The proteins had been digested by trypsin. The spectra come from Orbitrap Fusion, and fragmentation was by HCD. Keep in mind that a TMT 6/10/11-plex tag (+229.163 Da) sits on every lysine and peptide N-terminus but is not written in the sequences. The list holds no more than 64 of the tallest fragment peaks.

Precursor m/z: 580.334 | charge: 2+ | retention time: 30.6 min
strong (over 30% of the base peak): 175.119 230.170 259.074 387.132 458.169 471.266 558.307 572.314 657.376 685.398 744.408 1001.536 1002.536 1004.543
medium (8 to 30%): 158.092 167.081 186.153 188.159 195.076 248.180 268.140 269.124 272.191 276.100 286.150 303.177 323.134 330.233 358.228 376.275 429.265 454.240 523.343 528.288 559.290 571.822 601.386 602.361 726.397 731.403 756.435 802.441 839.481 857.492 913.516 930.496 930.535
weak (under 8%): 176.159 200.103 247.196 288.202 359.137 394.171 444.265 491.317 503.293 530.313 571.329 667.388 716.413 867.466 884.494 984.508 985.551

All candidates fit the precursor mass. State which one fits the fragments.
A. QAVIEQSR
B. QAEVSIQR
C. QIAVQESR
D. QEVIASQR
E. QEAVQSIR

(B)

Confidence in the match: confident, 99%
Annotated peaks: 175.119 y(1) | 303.177 y(2) | 503.293 y(4) | 602.361 y(5) | 731.403 y(6) | 802.441 y(7) | 358.228 b(1) | 429.265 b(2) | 558.307 b(3) | 657.376 b(4) | 744.408 b(5) | 857.492 b(6) | 985.551 b(7) | 158.092 y(1)-NH3 | 286.150 y(2)-NH3 | 726.397 b(5)-H2O | 839.481 b(6)-H2O | 330.233 a(1) | 530.313 a(3) | 716.413 a(5) | 571.329 p-H2O++ | 571.822 p-NH3++ | 230.170 tag ion